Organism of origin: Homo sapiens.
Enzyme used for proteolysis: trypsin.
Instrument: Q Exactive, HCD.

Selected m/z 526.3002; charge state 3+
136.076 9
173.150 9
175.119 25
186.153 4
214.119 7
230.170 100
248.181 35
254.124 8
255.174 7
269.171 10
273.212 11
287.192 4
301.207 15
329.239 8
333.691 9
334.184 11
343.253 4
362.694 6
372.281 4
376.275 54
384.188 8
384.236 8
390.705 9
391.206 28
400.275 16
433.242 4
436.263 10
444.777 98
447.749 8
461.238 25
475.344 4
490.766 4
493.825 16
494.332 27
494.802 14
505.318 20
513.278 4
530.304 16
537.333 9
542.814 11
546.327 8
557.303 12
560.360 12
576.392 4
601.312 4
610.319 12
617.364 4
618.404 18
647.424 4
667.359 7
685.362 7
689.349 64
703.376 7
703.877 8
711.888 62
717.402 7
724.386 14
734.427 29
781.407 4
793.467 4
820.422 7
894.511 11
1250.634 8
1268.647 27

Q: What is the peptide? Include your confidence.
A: [TMT6plex]-AC[Carbamidomethyl]IDNRLEK[TMT6plex] (99%)

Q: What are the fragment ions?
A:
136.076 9 none
173.150 9 none
175.119 25 none
186.153 4 none
214.119 7 none
230.170 100 whole tag
248.181 35 none
254.124 8 none
255.174 7 none
269.171 10 none
273.212 11 a1
287.192 4 none
301.207 15 b1
329.239 8 none
333.691 9 none
334.184 11 none
343.253 4 none
362.694 6 none
372.281 4 none
376.275 54 y1
384.188 8 none
384.236 8 NRL internal
390.705 9 none
391.206 28 none
400.275 16 none
433.242 4 a2
436.263 10 y5-NH3²⁺
444.777 98 y5²⁺
447.749 8 none
461.238 25 b2
475.344 4 none
490.766 4 none
493.825 16 none
494.332 27 none
494.802 14 none
505.318 20 y2
513.278 4 NRLE internal
530.304 16 none
537.333 9 none
542.814 11 none
546.327 8 a3
557.303 12 none
560.360 12 none
576.392 4 none
601.312 4 b8²⁺
610.319 12 none
617.364 4 none
618.404 18 y3
647.424 4 none
667.359 7 none
685.362 7 none
689.349 64 b4
703.376 7 none
703.877 8 none
711.888 62 none
717.402 7 none
724.386 14 none
734.427 29 none
781.407 4 none
793.467 4 none
820.422 7 none
894.511 11 none
1250.634 8 none
1268.647 27 none

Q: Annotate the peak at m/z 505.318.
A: The signal at m/z 505.318 is annotated y2: the last 2 residues (EK), charge 1+.